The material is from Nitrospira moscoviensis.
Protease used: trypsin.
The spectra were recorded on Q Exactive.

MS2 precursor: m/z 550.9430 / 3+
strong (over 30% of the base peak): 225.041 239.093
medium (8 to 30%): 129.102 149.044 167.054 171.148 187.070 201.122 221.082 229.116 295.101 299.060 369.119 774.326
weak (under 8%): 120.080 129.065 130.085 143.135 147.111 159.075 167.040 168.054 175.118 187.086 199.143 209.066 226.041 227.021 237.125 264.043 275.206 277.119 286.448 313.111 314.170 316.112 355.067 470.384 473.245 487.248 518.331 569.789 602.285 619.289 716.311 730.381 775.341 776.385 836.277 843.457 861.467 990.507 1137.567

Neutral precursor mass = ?
1649.807 Da = 3 × (m/z − 1.00728).

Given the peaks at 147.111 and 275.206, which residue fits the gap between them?
The spacing of 128.095 matches lysine (K), whose residue mass is 128.095.

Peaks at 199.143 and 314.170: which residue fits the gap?
The match is aspartate (D): gap 115.027, residue mass 115.027.

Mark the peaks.
147.111 y1 +K | 275.206 y2 +K | 518.331 y4 +KD | 861.467 y7 +EVD | 990.507 y8 +E | 1137.567 y9 +F | 776.385 y13^2+ | 199.143 b2 +VV | 314.170 b3 +D | 129.102 y1-18 | 130.085 y1-17 | 843.457 y7-18 | 487.248 y8-17^2+ | 171.148 a2 | 120.080 Imm-F

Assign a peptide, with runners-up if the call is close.
1. VVDAEFEEVDKDKK | 99%

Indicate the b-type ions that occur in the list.
b2 and b3.

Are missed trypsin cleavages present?
2; cleavage was missed after K11 and K13.